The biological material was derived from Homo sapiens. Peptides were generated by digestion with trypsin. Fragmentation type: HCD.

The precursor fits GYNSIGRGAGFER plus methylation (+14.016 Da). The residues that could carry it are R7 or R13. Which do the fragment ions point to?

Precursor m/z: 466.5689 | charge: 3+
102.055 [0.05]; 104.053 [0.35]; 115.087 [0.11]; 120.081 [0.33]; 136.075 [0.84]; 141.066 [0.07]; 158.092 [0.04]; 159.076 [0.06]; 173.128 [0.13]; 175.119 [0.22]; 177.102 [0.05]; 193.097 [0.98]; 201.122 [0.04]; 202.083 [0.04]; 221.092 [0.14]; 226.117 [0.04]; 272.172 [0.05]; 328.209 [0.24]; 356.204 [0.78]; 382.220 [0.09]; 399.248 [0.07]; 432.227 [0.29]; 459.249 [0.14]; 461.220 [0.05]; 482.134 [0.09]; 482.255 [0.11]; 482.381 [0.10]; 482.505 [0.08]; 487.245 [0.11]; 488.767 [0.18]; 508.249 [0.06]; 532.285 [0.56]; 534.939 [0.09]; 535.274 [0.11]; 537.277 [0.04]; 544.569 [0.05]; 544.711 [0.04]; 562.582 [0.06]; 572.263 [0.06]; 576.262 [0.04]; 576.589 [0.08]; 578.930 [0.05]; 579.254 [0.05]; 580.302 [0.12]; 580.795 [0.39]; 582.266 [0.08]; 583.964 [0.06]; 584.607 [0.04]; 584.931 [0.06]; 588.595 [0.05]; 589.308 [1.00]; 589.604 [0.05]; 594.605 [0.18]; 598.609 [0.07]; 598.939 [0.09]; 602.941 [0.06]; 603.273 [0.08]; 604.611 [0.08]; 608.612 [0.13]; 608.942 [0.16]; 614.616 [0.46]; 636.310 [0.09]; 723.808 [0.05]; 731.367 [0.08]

A fit to y1 at 175.119, y4 at 508.249 and y6 at 636.310 is obtained with R7 and not with R13. The site is R7, and the peptide is written GYNSIGR[Methyl]GAGFER.

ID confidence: 99%
Fragment matches:
E immonium: 102.055
F immonium: 120.081
Y immonium: 136.075
y1-NH3: 158.092
internal SI-CO: 173.128
y1: 175.119
a2: 193.097
internal SI: 201.122
internal NS: 202.083
b2: 221.092
y3 2+: 226.117
internal GR[Methyl]GA: 356.204
y8 2+: 432.227
y9 2+: 488.767
y4: 508.249
y10 2+: 532.285
y11-H2O 2+: 580.302
y11-NH3 2+: 580.795
y11 2+: 589.308
y6: 636.310